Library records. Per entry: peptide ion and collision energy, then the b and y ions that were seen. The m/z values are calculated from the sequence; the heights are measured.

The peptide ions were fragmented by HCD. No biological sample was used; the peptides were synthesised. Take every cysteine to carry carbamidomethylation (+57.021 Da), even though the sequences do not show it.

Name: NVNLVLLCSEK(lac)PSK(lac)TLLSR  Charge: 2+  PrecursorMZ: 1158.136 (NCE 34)
(175.119, 23) <y1>
(214.119, 64) <b2>
(262.151, 13) <y2>
(328.162, 62) <b3>
(375.235, 9) <y3>
(441.246, 58) <b4>
(488.319, 6) <y4>
(540.314, 21) <b5>
(653.398, 9) <b6>
(973.568, 100) <y8>
(1173.684, 40) <y9>
(1302.726, 21) <y10>
(1389.758, 51) <y11>

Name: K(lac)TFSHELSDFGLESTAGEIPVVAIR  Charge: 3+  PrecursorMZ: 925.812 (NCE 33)
(175.119, 10) <y1>
(288.203, 3) <y2>
(302.171, 3) <b2>
(327.719, 4) <y6(2+)>
(359.240, 10) <y3>
(384.261, 1) <y7(2+)>
(401.690, 1) <b6(2+)>
(449.239, 1) <b3>
(458.232, 2) <b7(2+)>
(458.309, 6) <y4>
(501.748, 1) <b8(2+)>
(536.271, 1) <b4>
(557.377, 2) <y5>
(559.262, 15) <b9(2+)>
(632.796, 5) <b10(2+)>
(654.430, 82) <y6>
(661.307, 26) <b11(2+)>
(673.330, 3) <b5>
(717.849, 4) <b12(2+)>
(767.514, 31) <y7>
(782.370, 6) <b13(2+)>
(802.373, 12) <b6>
(887.473, 1) <y17(2+)>
(896.556, 17) <y8>
(915.457, 14) <b7>
(953.578, 100) <y9>
(1002.489, 7) <b8>
(1024.615, 47) <y10>
(1117.516, 21) <b9>
(1125.663, 15) <y11>
(1212.695, 21) <y12>
(1264.584, 14) <b10>
(1321.606, 40) <b11>
(1341.737, 7) <y13>
(1434.690, 13) <b12>
(1563.733, 8) <b13>
(1650.765, 1) <b14>

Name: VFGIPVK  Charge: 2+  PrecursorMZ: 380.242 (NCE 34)
(147.113, 41) <y1>
(246.181, 10) <y2>
(247.144, 4) <b2>
(343.234, 100) <y3>
(513.340, 11) <y5>
(660.408, 14) <y6>

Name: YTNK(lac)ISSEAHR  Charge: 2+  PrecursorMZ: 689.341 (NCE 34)
(175.119, 14) <y1>
(265.118, 9) <b2>
(312.178, 7) <y2>
(379.161, 5) <b3>
(383.215, 12) <y3>
(500.265, 4) <y8(2+)>
(512.258, 5) <y4>
(557.286, 6) <y9(2+)>
(579.277, 18) <b4>
(599.290, 15) <y5>
(607.810, 4) <y10(2+)>
(686.322, 100) <y6>
(692.361, 2) <b5>
(779.393, 1) <b6>
(799.406, 69) <y7>
(999.522, 21) <y8>
(1113.565, 26) <y9>
(1203.564, 1) <b10>
(1214.612, 4) <y10>

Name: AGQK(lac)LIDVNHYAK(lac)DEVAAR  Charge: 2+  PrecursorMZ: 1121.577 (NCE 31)
(129.066, 2) <b2>
(175.119, 50) <y1>
(246.156, 16) <y2>
(257.124, 21) <b3>
(317.193, 29) <y3>
(416.262, 31) <y4>
(457.241, 99) <b4>
(506.277, 1) <b9(2+)>
(545.304, 77) <y5>
(570.325, 100) <b5>
(660.331, 35) <y6>
(673.328, 3) <y11(2+)>
(683.409, 35) <b6>
(722.863, 6) <y12(2+)>
(780.376, 8) <y13(2+)>
(791.915, 2) <b13(2+)>
(798.436, 25) <b7>
(836.918, 16) <y14(2+)>
(849.428, 1) <b14(2+)>
(860.447, 31) <y7>
(893.460, 25) <y15(2+)>
(897.504, 23) <b8>
(913.950, 6) <b15(2+)>
(931.484, 46) <y8>
(993.518, 25) <y16(2+)>
(1011.547, 12) <b9>
(1034.521, 1) <b18(2+)>
(1057.547, 15) <y17(2+)>
(1086.058, 6) <y18(2+)>
(1094.548, 58) <y9>
(1148.606, 13) <b10>
(1231.607, 48) <y10>
(1311.669, 21) <b11>
(1345.650, 74) <y11>
(1382.706, 6) <b12>
(1444.718, 41) <y12>
(1559.745, 85) <y13>
(1582.822, 10) <b13>
(1672.829, 60) <y14>
(1697.849, 1) <b14>
(1785.913, 21) <y15>
(1826.892, 4) <b15>
(1925.960, 4) <b16>
(1986.029, 3) <y16>
(1996.997, 1) <b17>

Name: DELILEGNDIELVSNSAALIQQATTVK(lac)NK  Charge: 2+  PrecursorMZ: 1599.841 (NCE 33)
(245.077, 51) <b2>
(261.156, 26) <y2>
(358.161, 100) <b3>
(461.272, 79) <y3>
(471.245, 65) <b4>
(560.340, 33) <y4>
(584.329, 20) <b5>
(661.388, 33) <y5>
(713.372, 13) <b6>
(762.436, 41) <y6>
(833.473, 40) <y7>
(884.436, 11) <b8>
(961.531, 15) <y8>
(1089.590, 18) <y9>
(1202.674, 23) <y10>
(1315.758, 15) <y11>
(1658.907, 11) <y15>
(1745.939, 13) <y16>
(1997.007, 21) <b19>

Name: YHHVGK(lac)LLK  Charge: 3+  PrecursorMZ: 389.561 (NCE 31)
(147.113, 100) <y1>
(151.068, 1) <b2(2+)>
(187.144, 7) <y3(2+)>
(219.598, 8) <b3(2+)>
(260.197, 37) <y2>
(269.132, 9) <b4(2+)>
(297.643, 7) <b5(2+)>
(301.130, 25) <b2>
(365.247, 3) <y6(2+)>
(373.281, 10) <y3>
(397.701, 48) <b6(2+)>
(433.777, 47) <y7(2+)>
(438.188, 57) <b3>
(454.243, 28) <b7(2+)>
(502.306, 80) <y8(2+)>
(510.785, 4) <b8(2+)>
(537.257, 5) <b4>
(573.397, 14) <y4>
(594.278, 6) <b5>
(630.419, 65) <y5>
(729.487, 30) <y6>
(794.394, 26) <b6>
(866.546, 6) <y7>
(907.478, 16) <b7>

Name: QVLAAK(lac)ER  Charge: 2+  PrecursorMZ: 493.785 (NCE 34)
(175.119, 14) <y1>
(228.134, 10) <b2>
(288.161, 2) <y4(2+)>
(304.162, 6) <y2>
(323.680, 1) <y5(2+)>
(341.218, 3) <b3>
(380.222, 1) <y6(2+)>
(412.255, 1) <b4>
(504.278, 18) <y3>
(575.315, 51) <y4>
(646.352, 74) <y5>
(759.436, 100) <y6>
(812.451, 1) <b7>
(858.504, 7) <y7>